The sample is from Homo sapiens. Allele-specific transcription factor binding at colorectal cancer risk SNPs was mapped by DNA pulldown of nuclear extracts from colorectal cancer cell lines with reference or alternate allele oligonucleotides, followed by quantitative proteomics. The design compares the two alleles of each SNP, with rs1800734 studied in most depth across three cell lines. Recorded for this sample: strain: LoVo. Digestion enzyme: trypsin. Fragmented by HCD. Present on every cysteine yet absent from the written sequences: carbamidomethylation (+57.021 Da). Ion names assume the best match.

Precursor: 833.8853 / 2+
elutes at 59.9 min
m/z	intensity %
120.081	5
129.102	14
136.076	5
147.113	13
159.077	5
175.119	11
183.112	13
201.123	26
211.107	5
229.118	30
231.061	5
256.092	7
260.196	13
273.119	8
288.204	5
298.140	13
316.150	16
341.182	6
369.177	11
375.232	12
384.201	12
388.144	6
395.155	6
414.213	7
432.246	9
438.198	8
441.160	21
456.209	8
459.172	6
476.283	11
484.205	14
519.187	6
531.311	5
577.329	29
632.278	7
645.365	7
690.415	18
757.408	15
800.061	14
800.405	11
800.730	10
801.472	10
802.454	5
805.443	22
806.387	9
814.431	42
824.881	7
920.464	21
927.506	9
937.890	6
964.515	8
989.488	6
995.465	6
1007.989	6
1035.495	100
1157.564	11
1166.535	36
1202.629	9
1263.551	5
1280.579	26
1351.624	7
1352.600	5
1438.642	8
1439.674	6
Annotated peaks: y1 175.12; y2 288.20; y3 375.23; y4 476.28; y5 577.33; y6 690.42; y7 805.44; y8 920.46; y9 1035.50; y10 1166.54; y11 1280.58; y12 1351.62; y13 1438.64; b2 229.12; b3 316.15; b6 632.28; y11-NH3 1263.55; b2-H2O 211.11; b3-H2O 298.14; b4-H2O 369.18; b5-NH3 484.21; a2 201.12; precursor-H2O++ 824.88; SA internal 159.08; N[Deamidated]D internal 231.06; SAN internal 273.12; DSAN internal 388.14; N[Deamidated]DDI internal 459.17
Sequence: IDSANMN[Deamidated]DDITTSLR (confidence 0.99)
Modified residues: deamidation on N7; Calculated monoisotopic mass: 1665.7516 Da; Precursor error: +2.7 ppm; Explained intensity: 57%; Organism: Homo sapiens